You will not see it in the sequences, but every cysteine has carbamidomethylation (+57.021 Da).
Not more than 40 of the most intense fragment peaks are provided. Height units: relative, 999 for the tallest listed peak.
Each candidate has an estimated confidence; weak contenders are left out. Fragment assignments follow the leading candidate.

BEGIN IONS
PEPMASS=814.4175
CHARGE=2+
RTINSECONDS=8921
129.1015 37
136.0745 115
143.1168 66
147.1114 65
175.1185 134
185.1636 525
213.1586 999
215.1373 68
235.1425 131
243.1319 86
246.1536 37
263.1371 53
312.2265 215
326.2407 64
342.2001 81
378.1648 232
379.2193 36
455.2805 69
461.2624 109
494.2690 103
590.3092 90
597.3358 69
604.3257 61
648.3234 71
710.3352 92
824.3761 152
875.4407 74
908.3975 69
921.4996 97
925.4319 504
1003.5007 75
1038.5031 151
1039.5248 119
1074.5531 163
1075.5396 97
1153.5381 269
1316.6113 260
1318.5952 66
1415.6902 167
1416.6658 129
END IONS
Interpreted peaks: 175.1185 is y1 +R, 246.1536 is y2 +A, 494.2690 is y4 +TF, 710.3352 is y6 +TD, 824.3761 is y7 +N, 925.4319 is y8 +T, 1038.5031 is y9 +I, 1153.5381 is y10 +D, 1316.6113 is y11 +Y, 1415.6902 is y12 +V, 213.1586 is b2 +IV, 312.2265 is b3 +V, 590.3092 is b5 +YD, 908.3975 is y8-NH3, 185.1636 is a2, 215.1373 is IT internal, 235.1425 is VY-CO internal, 263.1371 is VY internal, 378.1648 is VYD internal, 136.0745 is imm. Y
Plausible peptides:
* IVVYDITNTDTFAR (prob. 99%)
Modified residues: none; Chemical formula: C73H114N18O24; Theoretical neutral mass: 1626.8253 Da; Error: -3.0 ppm; Bond coverage: 10 of 13; Stretches of unproven order: I1-V2, T9-D10, T11-F12

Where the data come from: Biological source: Homo sapiens. Experimental condition: material: colorectal tissue, microdissected cells (FFPE); clinical group: adenoma. Fragmentation = HCD.